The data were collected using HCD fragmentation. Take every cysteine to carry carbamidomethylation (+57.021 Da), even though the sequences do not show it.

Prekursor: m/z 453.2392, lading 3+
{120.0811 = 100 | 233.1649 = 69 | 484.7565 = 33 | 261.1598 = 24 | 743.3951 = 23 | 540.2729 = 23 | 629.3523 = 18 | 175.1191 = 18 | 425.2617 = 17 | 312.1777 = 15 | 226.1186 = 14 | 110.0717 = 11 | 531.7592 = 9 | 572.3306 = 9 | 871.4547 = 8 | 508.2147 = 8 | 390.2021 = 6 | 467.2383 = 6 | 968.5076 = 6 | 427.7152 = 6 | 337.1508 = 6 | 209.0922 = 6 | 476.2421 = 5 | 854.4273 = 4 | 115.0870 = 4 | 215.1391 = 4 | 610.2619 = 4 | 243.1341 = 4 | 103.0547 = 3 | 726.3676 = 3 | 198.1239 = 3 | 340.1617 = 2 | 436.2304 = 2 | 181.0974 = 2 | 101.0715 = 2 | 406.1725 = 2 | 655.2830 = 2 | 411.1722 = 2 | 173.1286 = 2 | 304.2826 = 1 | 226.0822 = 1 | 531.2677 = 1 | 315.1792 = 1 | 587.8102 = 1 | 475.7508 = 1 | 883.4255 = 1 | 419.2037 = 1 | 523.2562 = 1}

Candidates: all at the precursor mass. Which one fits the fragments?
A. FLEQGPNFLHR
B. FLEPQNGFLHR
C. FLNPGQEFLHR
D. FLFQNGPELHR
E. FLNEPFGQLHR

B
In terms of matched b and y ions, the counts are 8 for A, 13 for B, 5 for C, 5 for D and 4 for E.

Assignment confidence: 99%
Assigned peaks:
- 101.0715: Q immonium
- 110.0717: H immonium
- 120.0811: F immonium
- 175.1191: y1+
- 198.1239: internal PQ-CO
- 215.1391: internal LE-CO
- 226.1186: internal PQ
- 233.1649: a2+
- 243.1341: internal LE
- 261.1598: b2+
- 312.1777: y2+
- 315.1792: y5++
- 340.1617: internal PQN
- 390.2021: b3+
- 425.2617: y3+
- 427.7152: y7-NH3++
- 436.2304: y7++
- 476.2421: y8-NH3++
- 484.7565: y8++
- 540.2729: y9-H2O++
- 572.3306: y4+
- 629.3523: y5+
- 726.3676: y6-NH3+
- 743.3951: y6+
- 854.4273: y7-NH3+
- 871.4547: y7+
- 968.5076: y8+